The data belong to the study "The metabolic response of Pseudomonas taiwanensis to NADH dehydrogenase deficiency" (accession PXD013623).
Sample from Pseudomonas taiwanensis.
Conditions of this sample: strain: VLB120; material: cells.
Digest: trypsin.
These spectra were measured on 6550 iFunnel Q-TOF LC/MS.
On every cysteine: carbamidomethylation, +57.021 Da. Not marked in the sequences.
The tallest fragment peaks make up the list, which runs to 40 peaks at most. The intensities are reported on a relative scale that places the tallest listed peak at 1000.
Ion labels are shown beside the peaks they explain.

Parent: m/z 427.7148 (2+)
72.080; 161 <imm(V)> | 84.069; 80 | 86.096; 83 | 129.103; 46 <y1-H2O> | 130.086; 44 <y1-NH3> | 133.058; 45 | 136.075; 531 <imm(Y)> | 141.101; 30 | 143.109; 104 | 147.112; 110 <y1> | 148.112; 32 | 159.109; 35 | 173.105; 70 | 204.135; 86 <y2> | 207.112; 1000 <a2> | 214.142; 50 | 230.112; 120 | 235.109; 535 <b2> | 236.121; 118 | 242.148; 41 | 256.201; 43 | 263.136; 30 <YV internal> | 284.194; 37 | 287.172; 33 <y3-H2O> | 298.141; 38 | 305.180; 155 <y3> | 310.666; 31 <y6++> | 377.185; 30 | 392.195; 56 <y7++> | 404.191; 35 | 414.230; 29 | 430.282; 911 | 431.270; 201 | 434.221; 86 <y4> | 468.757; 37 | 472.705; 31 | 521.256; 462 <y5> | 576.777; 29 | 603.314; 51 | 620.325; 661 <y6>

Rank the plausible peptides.
1) AYVSETGK 0.99